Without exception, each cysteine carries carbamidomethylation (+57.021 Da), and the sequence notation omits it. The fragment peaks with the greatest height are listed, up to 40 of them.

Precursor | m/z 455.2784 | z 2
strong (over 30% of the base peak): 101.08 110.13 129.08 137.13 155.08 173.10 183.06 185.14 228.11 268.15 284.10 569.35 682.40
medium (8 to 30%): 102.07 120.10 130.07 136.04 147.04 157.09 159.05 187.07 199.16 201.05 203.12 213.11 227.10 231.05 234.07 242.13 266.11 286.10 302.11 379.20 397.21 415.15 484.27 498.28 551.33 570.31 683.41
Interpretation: GAVIATELK[Label:13C(6)15N(2)] - 0.99
PTMs: a heavy SILAC label on K9 | Molecular formula: C34[13C]6H72N8[15N]2O13 | Monoisotopic mass: 908.5422 Da | Mass error: +0.0 ppm | Intensity explained: 53% | Bonds covered: 7 of 8 | From protein: Eukaryotic translation initiation factor 3 subunit D (EIF3D, O15371) | Organism: Homo sapiens
Peak identities:
- y5, 569.35
- y1-H2O, 137.13
- y2, 268.15
- y6, 682.40
- y1, 155.08
- b2, 129.08
- b3, 228.11
- a2, 101.08
- y3, 397.21
- y4, 498.28
- y6 iso1, 683.41
- y5 iso1, 570.31
- y3-H2O, 379.20
- y5-H2O, 551.33

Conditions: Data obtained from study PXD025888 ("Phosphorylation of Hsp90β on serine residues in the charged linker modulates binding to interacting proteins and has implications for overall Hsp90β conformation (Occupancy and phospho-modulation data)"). The sample originates from Homo sapiens. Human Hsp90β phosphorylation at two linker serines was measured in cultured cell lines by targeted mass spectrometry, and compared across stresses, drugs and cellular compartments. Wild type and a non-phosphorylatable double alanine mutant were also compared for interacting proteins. Instrument: Orbitrap Fusion. Fragments were measured at unit resolution, so match them within 0.5 m/z.